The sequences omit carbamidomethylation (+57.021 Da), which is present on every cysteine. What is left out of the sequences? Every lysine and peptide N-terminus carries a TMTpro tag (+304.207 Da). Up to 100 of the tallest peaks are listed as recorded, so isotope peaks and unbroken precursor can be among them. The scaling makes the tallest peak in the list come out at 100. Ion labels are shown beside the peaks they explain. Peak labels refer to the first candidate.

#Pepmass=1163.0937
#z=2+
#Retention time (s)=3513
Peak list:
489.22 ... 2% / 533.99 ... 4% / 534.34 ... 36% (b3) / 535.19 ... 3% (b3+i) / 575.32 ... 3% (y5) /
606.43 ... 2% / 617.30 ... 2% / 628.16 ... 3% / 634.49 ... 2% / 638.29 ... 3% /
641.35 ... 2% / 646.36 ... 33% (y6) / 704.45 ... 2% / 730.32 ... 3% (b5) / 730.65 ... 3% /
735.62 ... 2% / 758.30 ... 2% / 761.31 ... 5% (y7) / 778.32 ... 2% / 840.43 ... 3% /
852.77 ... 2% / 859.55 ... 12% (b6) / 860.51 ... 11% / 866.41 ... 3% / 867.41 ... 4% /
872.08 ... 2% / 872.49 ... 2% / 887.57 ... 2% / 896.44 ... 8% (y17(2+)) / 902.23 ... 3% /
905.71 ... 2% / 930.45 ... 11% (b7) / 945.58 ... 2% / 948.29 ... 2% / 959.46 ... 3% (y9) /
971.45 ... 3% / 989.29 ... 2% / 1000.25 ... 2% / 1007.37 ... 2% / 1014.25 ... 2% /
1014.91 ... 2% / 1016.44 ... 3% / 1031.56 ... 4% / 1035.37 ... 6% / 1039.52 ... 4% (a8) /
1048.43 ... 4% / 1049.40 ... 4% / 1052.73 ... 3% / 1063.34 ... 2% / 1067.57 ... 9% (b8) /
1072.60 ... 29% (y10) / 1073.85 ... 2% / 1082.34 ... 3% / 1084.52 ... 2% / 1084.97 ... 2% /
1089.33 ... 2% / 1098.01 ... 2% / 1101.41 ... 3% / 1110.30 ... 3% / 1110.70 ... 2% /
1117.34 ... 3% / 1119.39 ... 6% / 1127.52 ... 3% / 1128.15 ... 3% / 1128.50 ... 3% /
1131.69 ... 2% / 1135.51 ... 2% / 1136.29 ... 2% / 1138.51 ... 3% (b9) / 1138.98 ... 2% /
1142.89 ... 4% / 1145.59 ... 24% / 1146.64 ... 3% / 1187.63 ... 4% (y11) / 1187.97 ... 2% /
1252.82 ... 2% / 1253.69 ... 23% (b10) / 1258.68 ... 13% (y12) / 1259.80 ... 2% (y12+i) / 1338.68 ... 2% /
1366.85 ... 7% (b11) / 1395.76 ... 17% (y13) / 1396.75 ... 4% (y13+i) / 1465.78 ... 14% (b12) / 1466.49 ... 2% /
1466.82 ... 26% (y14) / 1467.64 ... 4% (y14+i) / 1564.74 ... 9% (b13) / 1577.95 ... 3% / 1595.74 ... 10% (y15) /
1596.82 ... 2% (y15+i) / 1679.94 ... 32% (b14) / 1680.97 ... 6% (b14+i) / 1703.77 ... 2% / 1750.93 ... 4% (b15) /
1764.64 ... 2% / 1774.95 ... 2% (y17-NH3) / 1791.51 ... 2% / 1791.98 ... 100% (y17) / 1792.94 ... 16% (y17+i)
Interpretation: GGDPVEAHADLVVDASGQQR
Conf.: high, 99%
Runners-up: none found
Modifications: only the fixed ones
Molecular formula: C91[13C]7H158N28[15N]2O35
Precursor mass error: +2.0 ppm
Intensity explained: 69%

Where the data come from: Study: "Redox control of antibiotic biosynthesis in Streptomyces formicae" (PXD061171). The sample under study is from Streptomyces formicae. Conditions of this sample: material: whole-cell biomass; medium: SFM agar; time: 5 days growth. Protein cleavage by trypsin. The fragmentation method was CID, and the measurements were made on Orbitrap Eclipse. The fragment scans are low resolution (about ±0.5 m/z).